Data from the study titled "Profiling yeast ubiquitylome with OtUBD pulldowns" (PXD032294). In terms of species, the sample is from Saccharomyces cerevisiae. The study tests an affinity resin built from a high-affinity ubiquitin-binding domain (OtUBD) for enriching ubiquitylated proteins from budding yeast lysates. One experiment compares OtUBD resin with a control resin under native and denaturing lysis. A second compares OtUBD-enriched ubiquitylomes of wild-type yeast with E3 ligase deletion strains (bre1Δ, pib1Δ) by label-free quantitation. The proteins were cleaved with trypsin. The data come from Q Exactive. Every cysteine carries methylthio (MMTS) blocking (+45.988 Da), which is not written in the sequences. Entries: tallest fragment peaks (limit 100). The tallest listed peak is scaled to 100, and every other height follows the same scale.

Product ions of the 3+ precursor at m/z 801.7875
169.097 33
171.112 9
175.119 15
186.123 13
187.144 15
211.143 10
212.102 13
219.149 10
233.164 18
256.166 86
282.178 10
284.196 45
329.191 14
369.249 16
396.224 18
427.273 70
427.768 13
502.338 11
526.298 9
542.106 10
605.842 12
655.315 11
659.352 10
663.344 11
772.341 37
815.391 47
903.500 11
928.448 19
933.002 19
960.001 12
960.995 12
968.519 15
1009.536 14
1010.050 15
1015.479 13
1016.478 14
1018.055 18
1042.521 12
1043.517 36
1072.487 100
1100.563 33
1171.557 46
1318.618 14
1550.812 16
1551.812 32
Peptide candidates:
#1 GVVIVAATNRPDEIDAALLRPGR, probable
Mods: none
Chemical formula: C104H179N33O32
Calculated mass: 2402.3394 Da
Mass error: +0.5 ppm
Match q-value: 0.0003
Species: Saccharomyces cerevisiae
Measured neutral mass: 2402.341 Da
Explained peaks: 175.119 is y1 | 256.166 is b3 | 284.196 is internal IVA | 329.191 is y3 | 369.249 is b4 | 427.273 is y8^2+ | 605.842 is y11^2+ | 903.500 is b18^2+ | 933.002 is y17^2+ | 960.001 is y18-NH3^2+ | 968.519 is y18^2+ | 1009.536 is y19-NH3^2+ | 1018.055 is y19^2+ | 1550.812 is b15